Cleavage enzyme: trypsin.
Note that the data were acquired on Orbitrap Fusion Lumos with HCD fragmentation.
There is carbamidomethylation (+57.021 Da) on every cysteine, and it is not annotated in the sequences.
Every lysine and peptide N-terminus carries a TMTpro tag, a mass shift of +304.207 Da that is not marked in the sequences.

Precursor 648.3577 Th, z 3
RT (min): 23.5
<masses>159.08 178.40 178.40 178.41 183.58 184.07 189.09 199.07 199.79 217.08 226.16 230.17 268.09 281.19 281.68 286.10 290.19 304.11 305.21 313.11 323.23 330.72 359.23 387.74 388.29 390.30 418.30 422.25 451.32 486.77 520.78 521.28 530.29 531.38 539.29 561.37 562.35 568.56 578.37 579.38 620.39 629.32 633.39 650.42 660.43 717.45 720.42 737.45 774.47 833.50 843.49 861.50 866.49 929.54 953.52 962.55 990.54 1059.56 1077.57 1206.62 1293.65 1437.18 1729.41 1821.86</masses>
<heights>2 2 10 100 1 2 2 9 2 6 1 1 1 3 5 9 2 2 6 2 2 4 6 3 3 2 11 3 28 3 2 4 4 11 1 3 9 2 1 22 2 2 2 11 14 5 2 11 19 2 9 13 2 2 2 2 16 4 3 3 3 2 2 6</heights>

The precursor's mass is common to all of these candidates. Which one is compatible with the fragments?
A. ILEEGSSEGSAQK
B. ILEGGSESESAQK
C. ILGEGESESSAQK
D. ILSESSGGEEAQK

Pick B, ILEGGSESESAQK. Count the b and y ions that match: 11 for A, 18 for B, 15 for C and 8 for D.

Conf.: 0.99
Interpreted peaks:
159.08: int. SA
189.09: int. SE-28
199.07: int. SE-18
217.08: int. SE
226.16: y1^2
281.68: y2-17^2
286.10: int. SES-18
290.19: y2^2
304.11: int. SES
305.21: whole tag
390.30: a1
418.30: b1
451.32: y1
531.38: b2
561.37: y2-18
562.35: y2-17
579.38: y2
633.39: y3-17
650.42: y3
660.43: b3
717.45: b4
720.42: y4-17
737.45: y4
774.47: b5
833.50: a6
843.49: b6-18
861.50: b6
866.49: y5
953.52: y6
962.55: a7
990.54: b7
1059.56: b8-18
1077.57: b8
1206.62: b9
1293.65: b10